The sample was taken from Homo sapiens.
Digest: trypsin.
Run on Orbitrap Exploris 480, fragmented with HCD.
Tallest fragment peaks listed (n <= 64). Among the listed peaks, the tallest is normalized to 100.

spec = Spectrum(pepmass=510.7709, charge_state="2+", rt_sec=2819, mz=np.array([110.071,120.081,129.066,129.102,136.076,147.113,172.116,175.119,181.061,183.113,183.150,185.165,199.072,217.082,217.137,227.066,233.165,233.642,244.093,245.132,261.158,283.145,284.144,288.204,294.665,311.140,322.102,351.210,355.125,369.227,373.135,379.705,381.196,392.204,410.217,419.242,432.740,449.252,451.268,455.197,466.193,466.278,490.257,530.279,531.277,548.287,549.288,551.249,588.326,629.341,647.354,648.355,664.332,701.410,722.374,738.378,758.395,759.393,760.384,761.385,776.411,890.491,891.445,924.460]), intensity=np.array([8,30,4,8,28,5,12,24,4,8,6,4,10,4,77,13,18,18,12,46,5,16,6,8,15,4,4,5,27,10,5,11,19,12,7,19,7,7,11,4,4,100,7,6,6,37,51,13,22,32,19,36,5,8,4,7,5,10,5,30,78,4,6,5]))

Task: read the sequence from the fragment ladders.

For precursor m/z 510.7709 and charge 2+: neutral mass 1019.527 Da.

y-ion ladder, read starting at the C-terminus, from H2O plus a proton (19.018):
y1 175.119: +156.101 = R
y3 369.227: +194.108 = perhaps P + P
y4 466.278: +97.051 = P
y5 629.341: +163.063 = Y
y6 776.411: +147.070 = F
From the last y ion to the intact peptide (MH+): 244.12 = tentatively F + P, or L/I + M, order unknown

Reading the b ions from the N-terminus, with a proton (1.007) as the start:
b2 245.132: +244.125 = tentatively F + P, or L/I + M, order unknown
b3 392.204: +147.072 = F

These singly charged ions give only part of the sequence: (244.125 Da)FYP(194.108 Da)R.

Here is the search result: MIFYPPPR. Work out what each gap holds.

The gap of 244.125 is MI, calculated 244.125.
The gap of 194.108 is PP, calculated 194.106.
Whole peptide: calculated 1019.526 Da, measured 1019.527.

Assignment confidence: very high
Fragment matches: 466.278 is y4; 776.411 is y6; 217.137 is a2; 245.132 is b2; 629.341 is y5; 120.081 is imm. F; 136.076 is imm. Y; 175.119 is y1; 233.642 is y4++; 233.165 is internal-IF-CO; 283.145 is internal-FY-CO; 392.204 is b3; 369.227 is y3; 449.252 is y4-NH3; 261.158 is internal-IF; 311.140 is internal-FY